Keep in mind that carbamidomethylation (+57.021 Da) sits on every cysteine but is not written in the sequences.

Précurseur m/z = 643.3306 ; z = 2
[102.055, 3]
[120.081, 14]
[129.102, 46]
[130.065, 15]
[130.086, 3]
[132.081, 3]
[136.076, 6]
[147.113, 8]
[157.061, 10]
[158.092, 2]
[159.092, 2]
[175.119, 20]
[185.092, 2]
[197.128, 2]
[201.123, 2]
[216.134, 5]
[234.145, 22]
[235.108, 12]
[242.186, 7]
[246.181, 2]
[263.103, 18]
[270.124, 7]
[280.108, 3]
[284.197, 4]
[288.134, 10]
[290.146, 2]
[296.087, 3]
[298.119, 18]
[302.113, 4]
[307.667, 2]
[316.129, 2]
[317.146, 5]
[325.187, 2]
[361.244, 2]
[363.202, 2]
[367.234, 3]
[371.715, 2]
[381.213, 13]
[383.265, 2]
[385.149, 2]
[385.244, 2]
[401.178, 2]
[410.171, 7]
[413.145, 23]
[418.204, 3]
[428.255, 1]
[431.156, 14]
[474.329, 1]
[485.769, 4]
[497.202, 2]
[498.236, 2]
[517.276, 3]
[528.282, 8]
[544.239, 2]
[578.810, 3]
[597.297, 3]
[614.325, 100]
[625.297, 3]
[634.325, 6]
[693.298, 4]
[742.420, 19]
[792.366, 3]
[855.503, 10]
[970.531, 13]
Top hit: EWDLKPVQDR - 99%
Modified residues: none
Formula: C57H88N16O18
Theoretical neutral mass: 1284.6463 Da
Explained intensity: 54%
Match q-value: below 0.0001
Measured neutral mass: 1284.647 Da
Order not shown by the fragments: none
Fragment ions: 175.119 y1, 290.146 y2, 418.204 y3, 517.276 y4, 614.325 y5, 307.667 y5++, 742.420 y6, 371.715 y6++, 855.503 y7, 428.255 y7++, 970.531 y8, 485.769 y8++, 578.810 y9++, 316.129 b2, 431.156 b3, 544.239 b4, 158.092 y1-NH3, 401.178 y3-NH3, 597.297 y5-NH3, 363.202 y6-NH3++, 298.119 b2-H2O, 413.145 b3-H2O, 102.055 a1, 288.134 a2, 634.325 p-H2O++, 197.128 int. PV, 242.186 int. LK, 302.113 int. WD, 325.187 int. PVQ, 159.092 immonium W

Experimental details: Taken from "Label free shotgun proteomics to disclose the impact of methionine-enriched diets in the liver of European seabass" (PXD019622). Species sampled: Dicentrarchus labrax. Sample conditions: material: liver; time: 85 days of feeding. Peptides were generated by digestion with trypsin. Acquisition was done on Q Exactive.